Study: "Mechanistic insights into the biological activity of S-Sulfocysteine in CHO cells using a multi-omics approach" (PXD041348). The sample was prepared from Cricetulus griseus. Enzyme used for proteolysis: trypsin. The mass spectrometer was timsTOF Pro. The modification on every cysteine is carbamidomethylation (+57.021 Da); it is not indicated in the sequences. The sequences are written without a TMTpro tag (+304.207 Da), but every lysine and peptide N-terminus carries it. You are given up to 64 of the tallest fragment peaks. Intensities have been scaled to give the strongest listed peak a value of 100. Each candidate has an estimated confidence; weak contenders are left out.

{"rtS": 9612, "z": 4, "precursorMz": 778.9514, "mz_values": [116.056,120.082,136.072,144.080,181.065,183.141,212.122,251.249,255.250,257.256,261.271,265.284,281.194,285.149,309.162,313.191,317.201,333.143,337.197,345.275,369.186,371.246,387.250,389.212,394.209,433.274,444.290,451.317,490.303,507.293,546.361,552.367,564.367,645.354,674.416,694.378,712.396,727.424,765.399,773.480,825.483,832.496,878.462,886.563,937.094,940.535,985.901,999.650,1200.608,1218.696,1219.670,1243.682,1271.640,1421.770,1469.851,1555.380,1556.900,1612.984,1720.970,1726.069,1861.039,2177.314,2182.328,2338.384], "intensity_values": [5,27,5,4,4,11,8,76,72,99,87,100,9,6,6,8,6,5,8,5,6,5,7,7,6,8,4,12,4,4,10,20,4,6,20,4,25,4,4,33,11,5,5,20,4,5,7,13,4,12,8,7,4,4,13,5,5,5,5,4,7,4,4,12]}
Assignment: QLQVLLLENNPLQSPPAQICTK - 99%
Modifications: only the fixed ones | Chemical formula: C126[13C]14H236N32[15N]4O40S | Precursor mass error: +4.9 ppm | Matched intensity: 23% | Bonds covered: 12 of 21 | Measured neutral mass: 3111.776 Da | Residues whose order the peaks leave open: L7-N10, P11-S14, P15-Q18
Explained peaks:
451.317,y(1)
552.367,y(2)
712.396,y(3)
825.483,y(4)
1218.696,y(8)
433.274,b(1)
546.361,b(2)
674.416,b(3)
773.480,b(4)
886.563,b(5)
999.650,b(6)
1469.851,b(10)
694.378,y(3)-H2O
394.209,internal-PPAQ
507.293,internal-PPAQI